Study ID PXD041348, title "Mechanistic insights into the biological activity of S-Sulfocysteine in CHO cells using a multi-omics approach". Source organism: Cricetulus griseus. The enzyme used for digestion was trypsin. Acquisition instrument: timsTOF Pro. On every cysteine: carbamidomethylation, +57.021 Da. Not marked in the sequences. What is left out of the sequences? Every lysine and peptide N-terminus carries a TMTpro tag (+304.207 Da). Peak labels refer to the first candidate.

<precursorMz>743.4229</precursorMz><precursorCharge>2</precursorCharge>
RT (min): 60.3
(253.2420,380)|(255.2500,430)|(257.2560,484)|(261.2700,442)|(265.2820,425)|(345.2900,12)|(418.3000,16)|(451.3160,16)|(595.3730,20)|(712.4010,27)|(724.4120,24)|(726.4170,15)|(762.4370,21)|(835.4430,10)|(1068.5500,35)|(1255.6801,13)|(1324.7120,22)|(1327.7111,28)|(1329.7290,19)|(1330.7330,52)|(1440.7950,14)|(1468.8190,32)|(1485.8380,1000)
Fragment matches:
m/z 451.3160: y1+ +K
m/z 595.3730: y3+ +GS
m/z 724.4120: y4+ +E
m/z 1068.5500: y7+ +SEQ
m/z 418.3000: b1+ +L
m/z 762.4370: b4+ +SEQ
m/z 835.4430: y5-NH3+
m/z 1485.8380: parent+
Peptide candidates:
- LSEQEGSK (confidence 80%)
- ISEQSDAK (confidence 10%)
Measured neutral mass: 1484.831 Da